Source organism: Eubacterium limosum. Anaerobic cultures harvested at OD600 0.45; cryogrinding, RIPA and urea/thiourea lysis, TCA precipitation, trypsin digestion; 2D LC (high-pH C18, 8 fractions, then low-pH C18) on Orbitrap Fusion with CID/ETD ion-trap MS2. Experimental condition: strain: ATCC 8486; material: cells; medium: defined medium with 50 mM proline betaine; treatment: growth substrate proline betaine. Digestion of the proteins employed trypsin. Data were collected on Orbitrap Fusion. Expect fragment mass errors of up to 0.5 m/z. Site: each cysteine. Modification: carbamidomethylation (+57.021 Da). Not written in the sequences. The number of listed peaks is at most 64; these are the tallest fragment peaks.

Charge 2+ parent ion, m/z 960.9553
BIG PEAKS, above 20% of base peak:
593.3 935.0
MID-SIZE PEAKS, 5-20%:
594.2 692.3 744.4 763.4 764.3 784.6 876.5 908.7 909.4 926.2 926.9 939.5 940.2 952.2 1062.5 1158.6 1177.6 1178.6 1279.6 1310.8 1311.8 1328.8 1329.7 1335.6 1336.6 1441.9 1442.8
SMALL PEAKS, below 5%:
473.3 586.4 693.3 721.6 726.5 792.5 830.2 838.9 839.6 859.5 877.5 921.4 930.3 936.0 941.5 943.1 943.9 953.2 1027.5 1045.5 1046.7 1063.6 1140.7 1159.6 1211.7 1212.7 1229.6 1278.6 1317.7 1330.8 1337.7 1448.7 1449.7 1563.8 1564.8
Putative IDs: {"LMIDLGTN[Deamidated]GEIAVGNCDK": "98%"}
Modified residues: deamidation on N8
Calculated mass: 1919.8969 Da
Mass error: -0.4 ppm
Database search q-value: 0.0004
Order not fixed by the main ion series: L1-I3, G9-E10, G14-K18
Peak labels: y5 593.3, y6 692.3, y7 763.4, y8 876.5, y10 1062.5, y11 1177.6, y12 1278.6, y13 1335.6, y14 1448.7, y15 1563.8, b4 473.3, b5 586.4, b7 744.4, b11 1158.6, b12 1229.6, b13 1328.8, y13-H2O 1317.7, b7-H2O 726.5, b10-H2O 1027.5, b11-H2O 1140.7, b12-H2O 1211.7, b12-NH3 1212.7, b13-H2O 1310.8, precursor-H2O++ 952.2, y5 isotope 594.2, y6 isotope 693.3, y7 isotope 764.3, y8 isotope 877.5, y10 isotope 1063.6, y11 isotope 1178.6, b13 isotope 1329.7, y13 isotope 1336.6, y14 isotope 1449.7, y15 isotope 1564.8